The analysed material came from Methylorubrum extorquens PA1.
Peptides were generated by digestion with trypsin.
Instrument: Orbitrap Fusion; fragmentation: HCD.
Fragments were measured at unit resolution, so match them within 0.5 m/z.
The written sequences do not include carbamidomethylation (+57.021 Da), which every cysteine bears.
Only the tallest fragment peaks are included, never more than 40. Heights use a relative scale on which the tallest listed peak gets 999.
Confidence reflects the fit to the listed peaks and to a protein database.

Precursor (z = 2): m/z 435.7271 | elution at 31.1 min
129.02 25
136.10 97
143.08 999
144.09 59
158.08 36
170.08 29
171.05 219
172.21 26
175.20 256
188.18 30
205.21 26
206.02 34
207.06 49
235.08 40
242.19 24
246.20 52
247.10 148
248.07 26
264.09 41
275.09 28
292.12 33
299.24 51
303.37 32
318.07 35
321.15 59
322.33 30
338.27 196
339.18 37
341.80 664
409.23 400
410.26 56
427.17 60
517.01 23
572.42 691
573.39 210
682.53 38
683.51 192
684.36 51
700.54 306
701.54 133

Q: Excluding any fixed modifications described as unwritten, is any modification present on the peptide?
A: Modifications to report: none.

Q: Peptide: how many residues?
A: 7 amino acid residues.

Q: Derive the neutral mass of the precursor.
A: Evaluating 2 × (m/z − 1.00728) gives 869.440 Da.

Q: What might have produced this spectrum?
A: GLQYAYR (99%)

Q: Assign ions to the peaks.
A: 136.10 = immonium Y, 143.08 = a2, 158.08 = y1-NH3, 171.05 = b2, 175.20 = y1, 299.24 = b3, 321.15 = y2-NH3, 338.27 = y2, 409.23 = y3, 410.26 = y3+i, 572.42 = y4, 573.39 = y4+i, 683.51 = y5-NH3, 684.36 = y5-NH3+i, 700.54 = y5, 701.54 = y5+i